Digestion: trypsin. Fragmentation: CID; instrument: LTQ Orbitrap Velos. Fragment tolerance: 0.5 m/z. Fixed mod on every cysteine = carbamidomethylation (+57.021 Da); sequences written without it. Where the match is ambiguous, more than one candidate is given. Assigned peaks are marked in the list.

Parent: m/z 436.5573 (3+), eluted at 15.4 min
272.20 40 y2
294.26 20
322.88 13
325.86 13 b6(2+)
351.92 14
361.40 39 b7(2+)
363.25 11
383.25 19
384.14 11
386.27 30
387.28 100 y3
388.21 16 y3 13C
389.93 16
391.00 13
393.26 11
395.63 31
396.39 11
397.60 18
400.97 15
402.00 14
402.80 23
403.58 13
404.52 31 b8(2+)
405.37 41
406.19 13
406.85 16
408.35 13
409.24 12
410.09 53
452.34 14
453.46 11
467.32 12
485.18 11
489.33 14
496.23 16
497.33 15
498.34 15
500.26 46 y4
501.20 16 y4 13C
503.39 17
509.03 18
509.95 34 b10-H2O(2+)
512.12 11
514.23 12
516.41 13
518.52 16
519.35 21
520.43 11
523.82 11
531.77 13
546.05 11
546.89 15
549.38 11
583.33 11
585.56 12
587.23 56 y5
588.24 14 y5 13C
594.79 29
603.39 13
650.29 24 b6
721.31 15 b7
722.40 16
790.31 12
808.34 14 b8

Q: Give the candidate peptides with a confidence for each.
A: TGK[Label:13C(6)15N(2)]PEEASLDSR[Label:13C(6)15N(4)] (near certain)

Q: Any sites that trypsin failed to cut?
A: Missed sites: 0.

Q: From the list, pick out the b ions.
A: b6, b7 and b8.